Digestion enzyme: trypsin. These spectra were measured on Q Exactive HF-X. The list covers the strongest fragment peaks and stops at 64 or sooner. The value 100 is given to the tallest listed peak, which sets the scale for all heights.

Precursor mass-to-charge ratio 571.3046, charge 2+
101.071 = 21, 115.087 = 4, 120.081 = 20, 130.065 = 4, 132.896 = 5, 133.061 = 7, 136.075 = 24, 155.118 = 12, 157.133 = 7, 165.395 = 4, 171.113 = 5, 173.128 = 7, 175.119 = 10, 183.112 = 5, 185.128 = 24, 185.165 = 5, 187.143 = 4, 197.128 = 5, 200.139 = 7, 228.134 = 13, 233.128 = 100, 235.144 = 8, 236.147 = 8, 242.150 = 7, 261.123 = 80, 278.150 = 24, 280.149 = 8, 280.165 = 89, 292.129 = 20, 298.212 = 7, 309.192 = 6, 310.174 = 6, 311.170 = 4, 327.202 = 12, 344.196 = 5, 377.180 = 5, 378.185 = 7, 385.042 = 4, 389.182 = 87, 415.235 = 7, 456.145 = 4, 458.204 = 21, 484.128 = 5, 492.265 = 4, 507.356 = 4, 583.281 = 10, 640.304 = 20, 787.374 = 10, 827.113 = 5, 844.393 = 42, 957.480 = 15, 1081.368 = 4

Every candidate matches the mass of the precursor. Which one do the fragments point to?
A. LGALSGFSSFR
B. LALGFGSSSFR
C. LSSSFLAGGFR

The answer is B, LALGFGSSSFR.

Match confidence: confident
Fragment matches:
y1 +R	175.119
y5	583.281
y6 +G	640.304
y7 +F	787.374
y8 +G	844.393
y9 +L	957.480
b2 +LA	185.128
b3 +L	298.212
a2	157.133
imm F	120.081